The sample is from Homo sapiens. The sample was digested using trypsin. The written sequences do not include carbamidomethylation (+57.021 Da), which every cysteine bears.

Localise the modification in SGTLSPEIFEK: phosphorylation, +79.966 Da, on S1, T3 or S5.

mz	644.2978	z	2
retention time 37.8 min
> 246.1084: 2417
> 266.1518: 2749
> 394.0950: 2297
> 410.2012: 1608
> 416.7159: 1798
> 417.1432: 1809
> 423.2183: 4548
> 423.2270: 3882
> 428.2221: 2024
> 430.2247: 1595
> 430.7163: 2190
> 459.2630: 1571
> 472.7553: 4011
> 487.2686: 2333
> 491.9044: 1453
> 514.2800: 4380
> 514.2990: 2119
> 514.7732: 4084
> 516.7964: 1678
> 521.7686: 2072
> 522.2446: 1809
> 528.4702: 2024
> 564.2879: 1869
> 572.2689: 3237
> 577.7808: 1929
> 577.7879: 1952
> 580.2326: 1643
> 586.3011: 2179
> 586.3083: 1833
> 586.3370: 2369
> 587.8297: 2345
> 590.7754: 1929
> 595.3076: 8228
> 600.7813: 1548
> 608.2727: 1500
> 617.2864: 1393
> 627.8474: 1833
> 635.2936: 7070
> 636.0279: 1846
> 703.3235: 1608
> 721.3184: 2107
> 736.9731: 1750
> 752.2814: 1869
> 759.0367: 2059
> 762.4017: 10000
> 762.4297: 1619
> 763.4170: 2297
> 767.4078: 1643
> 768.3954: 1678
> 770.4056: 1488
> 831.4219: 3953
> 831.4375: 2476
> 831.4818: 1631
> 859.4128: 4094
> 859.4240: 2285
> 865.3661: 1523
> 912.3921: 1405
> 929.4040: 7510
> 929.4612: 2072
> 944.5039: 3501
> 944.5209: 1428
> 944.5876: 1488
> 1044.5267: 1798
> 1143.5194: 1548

Answer: S5 (SGTLS[Phospho]PEIFEK). A modification at S5 accounts for b3 at 246.1084 and y7 at 929.4040, whereas one at T3 does not. Putting the modification on S5 matches b3 at 246.1084, y9^2+ at 572.2689 and y7 at 929.4040; putting it on S1 does not.

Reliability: 99%
What each peak is: b3 (246.11); y3 (423.23); y8-H3PO4^2+ (472.76); y9^2+ (572.27); parent-H3PO4^2+ (595.31); y10^2+ (600.78); parent-H2O^2+ (635.29); b7 (752.28); y6 (762.40); y7-H3PO4 (831.42); b8 (865.37); y7 (929.40); y8-H3PO4 (944.50); y9 (1143.52)